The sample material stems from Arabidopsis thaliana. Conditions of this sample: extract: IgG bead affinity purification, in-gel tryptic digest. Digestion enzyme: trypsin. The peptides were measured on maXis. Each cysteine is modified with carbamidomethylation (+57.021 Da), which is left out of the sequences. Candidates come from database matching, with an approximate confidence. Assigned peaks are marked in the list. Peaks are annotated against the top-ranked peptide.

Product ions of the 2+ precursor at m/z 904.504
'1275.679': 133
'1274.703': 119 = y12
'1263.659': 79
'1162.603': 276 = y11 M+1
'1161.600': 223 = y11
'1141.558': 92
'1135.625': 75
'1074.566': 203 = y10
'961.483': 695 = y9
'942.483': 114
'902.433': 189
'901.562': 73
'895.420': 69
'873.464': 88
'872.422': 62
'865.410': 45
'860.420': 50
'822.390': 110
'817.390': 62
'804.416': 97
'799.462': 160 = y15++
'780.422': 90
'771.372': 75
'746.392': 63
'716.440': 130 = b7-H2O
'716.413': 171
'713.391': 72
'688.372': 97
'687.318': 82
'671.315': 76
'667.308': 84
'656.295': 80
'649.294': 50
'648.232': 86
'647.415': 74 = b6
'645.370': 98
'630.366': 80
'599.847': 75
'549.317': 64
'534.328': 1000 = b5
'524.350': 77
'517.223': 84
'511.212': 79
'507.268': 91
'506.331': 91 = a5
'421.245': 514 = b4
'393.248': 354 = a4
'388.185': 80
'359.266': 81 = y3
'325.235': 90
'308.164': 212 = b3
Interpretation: (pyro)-QVPLLLSIGEEDTALVK
Probability correct: 99%
Alternative assignments: none in contention
Modifications: cyclisation to pyroglutamate on the N-terminus
Calculated monoisotopic mass: 1806.9979 Da
Bonds covered: 8 of 16
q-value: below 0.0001
Neutral mass: 1806.993 Da